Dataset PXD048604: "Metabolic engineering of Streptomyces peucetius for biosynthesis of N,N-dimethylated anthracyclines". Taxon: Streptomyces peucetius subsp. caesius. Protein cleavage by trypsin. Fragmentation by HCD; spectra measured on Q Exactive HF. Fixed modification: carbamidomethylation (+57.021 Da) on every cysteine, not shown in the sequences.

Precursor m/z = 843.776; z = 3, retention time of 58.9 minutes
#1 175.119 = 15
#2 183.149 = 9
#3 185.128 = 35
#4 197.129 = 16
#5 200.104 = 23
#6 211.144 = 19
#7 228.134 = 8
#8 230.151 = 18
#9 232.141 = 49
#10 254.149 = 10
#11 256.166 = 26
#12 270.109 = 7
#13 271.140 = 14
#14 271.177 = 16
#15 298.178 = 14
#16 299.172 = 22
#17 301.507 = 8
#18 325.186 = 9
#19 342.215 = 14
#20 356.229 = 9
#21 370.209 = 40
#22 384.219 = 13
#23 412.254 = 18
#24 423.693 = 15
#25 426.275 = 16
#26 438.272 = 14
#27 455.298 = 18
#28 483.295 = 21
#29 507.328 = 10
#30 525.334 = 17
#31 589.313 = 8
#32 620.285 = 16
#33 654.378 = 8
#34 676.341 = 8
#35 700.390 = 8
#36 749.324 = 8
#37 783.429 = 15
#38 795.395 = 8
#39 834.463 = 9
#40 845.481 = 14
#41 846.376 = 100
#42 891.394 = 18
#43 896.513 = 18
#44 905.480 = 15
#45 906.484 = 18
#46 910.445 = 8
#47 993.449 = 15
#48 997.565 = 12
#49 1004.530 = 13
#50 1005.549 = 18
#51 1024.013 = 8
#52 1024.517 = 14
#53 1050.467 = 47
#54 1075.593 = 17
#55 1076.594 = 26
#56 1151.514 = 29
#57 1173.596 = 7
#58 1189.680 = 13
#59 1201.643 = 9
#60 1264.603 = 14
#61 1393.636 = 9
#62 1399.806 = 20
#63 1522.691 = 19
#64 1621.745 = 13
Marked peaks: {"y1": 175.119, "y2": 232.141, "y5": 620.285, "y6": 749.324, "y7": 846.376, "y7^2+": 423.693, "y8": 993.449, "y9": 1050.467, "y10": 1151.514, "y11": 1264.603, "y12": 1393.636, "y13": 1522.691, "y14": 1621.745, "y18^2+": 1024.013, "b2": 185.128, "b3": 256.166, "b5": 384.219, "b6": 483.295, "a5": 356.229, "a6": 455.298, "int VP": 197.129, "int AAG": 200.104, "int AGV": 228.134, "int TK": 230.151, "int GVP": 254.149, "int AAAG": 271.140, "int PVT": 298.178, "int AAGV": 299.172, "int AGVP": 325.186, "int PVTKVE": 654.378, "y18^2+ 13C": 1024.517}
Sequence: IAAAGVPVTKVEELTGFPECLDGR
Confidence in the match: 0.99
Also possible: nothing close
Modified residues: only the fixed ones; Calculated mass: 2528.2945 Da; Bond coverage: 16 of 23; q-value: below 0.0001; Measured neutral mass: 2528.306 Da